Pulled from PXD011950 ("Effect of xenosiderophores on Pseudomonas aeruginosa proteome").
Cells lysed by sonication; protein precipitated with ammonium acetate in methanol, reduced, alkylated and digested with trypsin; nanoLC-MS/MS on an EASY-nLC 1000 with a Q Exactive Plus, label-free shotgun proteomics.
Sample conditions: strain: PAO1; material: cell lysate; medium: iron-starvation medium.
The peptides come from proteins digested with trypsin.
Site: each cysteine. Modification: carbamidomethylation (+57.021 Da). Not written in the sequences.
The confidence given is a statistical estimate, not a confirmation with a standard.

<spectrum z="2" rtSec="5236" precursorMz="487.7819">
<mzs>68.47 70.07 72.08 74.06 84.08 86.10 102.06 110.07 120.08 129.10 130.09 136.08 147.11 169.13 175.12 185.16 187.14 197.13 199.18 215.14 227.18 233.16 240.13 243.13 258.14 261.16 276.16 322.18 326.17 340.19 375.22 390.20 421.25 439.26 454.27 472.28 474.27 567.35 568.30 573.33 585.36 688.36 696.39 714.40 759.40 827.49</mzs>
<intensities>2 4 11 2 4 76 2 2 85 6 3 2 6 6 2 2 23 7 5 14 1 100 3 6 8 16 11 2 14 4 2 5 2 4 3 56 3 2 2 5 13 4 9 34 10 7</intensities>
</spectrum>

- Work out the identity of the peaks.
  233.16,a2
120.08,immonium F
86.10,immonium L/I
472.28,y4
714.40,y6
261.16,b2
326.17,int PVE
215.14,int IE-CO
585.36,y5
72.08,immonium V
276.16,y2
696.39,y6-H2O
258.14,y2-H2O
197.13,int PV
827.49,y7
169.13,int PV-CO
243.13,int IE
147.11,y1
129.10,y1-H2O
390.20,b3
70.07,immonium P
340.19,int ELP
439.26,int ELPV
84.08,immonium K-NH3
130.09,y1-NH3
454.27,y4-H2O
375.22,y3
322.18,int ELP-H2O
567.35,y5-H2O
102.06,immonium E

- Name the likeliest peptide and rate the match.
  FIELPVEK (prob. 0.99)